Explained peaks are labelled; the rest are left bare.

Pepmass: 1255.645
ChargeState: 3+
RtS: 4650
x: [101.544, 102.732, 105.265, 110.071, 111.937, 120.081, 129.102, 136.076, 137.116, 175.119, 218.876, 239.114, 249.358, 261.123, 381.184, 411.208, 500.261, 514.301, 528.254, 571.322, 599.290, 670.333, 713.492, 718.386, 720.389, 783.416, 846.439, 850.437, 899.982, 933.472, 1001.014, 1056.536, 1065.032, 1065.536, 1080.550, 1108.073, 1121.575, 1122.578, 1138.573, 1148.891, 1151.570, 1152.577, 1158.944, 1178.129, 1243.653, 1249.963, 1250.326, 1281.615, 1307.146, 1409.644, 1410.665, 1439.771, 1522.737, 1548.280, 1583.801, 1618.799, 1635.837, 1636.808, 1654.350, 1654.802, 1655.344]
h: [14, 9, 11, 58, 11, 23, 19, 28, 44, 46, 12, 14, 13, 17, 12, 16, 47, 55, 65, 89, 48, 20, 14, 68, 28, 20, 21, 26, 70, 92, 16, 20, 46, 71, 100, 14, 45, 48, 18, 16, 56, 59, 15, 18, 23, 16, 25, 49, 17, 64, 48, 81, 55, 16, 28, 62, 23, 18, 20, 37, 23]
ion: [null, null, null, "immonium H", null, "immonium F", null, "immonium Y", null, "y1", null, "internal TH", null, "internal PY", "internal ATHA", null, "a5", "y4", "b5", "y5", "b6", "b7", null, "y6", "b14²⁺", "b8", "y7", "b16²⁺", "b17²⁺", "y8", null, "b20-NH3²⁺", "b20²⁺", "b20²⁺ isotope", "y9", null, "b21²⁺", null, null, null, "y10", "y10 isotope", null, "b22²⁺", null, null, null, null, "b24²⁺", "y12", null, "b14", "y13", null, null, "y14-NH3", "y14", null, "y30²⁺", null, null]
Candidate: FATHAAALSVRNLSPYVSNELLEEAFSQFGPIER with an M+1 precursor, highly likely
Mods: none; Chemical formula: C170H259N45O52; Theoretical neutral mass: 3762.9006 Da; Share of listed intensity explained: 74%; Cleavages seen: 19 of 33; Species: Homo sapiens; Residues whose order the peaks leave open: F1-H4, S9-S14, P15-Y16, S18-E20, P31-E33

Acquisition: Sample organism: Homo sapiens. Conditions of this sample: strain: MCF-7; material: cell lysate; method: SILAC, Q Exactive; silac pair: MCF-7 vs MCF-7 control. The protein sample was treated with trypsin for digestion. Acquired with HCD fragmentation.